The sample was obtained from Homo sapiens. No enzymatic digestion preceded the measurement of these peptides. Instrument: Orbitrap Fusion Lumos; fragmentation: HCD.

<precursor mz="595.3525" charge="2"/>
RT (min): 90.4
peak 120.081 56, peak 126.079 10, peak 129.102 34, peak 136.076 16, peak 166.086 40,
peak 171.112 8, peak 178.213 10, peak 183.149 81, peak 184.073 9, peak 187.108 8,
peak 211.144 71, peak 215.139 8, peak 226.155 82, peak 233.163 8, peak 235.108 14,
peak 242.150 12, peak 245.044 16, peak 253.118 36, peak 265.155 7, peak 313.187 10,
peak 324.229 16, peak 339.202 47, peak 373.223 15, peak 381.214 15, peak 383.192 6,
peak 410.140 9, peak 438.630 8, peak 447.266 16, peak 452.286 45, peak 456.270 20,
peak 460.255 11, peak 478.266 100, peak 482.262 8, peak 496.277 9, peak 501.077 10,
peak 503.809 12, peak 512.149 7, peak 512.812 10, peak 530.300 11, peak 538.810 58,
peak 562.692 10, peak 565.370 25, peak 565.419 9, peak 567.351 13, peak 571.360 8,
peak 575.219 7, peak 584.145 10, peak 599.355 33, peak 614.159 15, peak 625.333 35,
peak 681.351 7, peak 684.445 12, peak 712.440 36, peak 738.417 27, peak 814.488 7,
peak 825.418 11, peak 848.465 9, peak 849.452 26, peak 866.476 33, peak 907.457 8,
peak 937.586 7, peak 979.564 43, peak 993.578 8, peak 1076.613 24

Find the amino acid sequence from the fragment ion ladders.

In neutral form, the 2+ precursor at m/z 595.3525 has a mass of 1188.690 Da.

y ladder from the C-terminus, baseline water + proton = 19.018:
y1 166.086: +147.068 = F
y2 253.118: +87.032 = S
y3 381.214: +128.096 = K
y4 478.266: +97.052 = P
y5 625.333: +147.067 = F
y6 738.417: +113.084 = L/I
y7 866.476: +128.059 = Q
y8 979.564: +113.088 = L/I
y9 1076.613: +97.049 = P
How far from the last y ion to MH+? 113.08 = L/I

We read the b series from the N-terminus, starting from a proton (1.007):
b2 211.144: +210.137 = possibly L/I + P (order not shown)
b3 324.229: +113.085 = L/I
b4 452.286: +128.057 = Q
b5 565.370: +113.084 = L/I
b6 712.440: +147.070 = F
b8 937.586: +225.146 = possibly K + P (order not shown)
Last b -> MH+ - H2O (whole peptide): 234.10 = possibly A + Y, or F + S, or H + P (order not shown)

The matched peptide reads LPIQLFPKSF and has a calculated mass of 1188.691 Da. Note that the steps do not separate L from I.

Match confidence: secure
Ion assignments: imm. F at 120.081; y1 at 166.086; a2 at 183.149; b2 at 211.144; int. PK at 226.155; y2-H2O at 235.108; int. IQ at 242.150; y2 at 253.118; int. PKS at 313.187; b3 at 324.229; int. PIQ at 339.202; int. FPK at 373.223; y3 at 381.214; b4 at 452.286; y4-H2O at 460.255; y4 at 478.266; b9-H2O^2 at 503.809; b9^2 at 512.812; y9-NH3^2 at 530.300; y9^2 at 538.810; b5 at 565.370; int. PIQLF at 599.355; y5 at 625.333; a6 at 684.445; b6 at 712.440; y6 at 738.417; y7-H2O at 848.465; y7-NH3 at 849.452; y7 at 866.476; b8 at 937.586; y8 at 979.564; y9 at 1076.613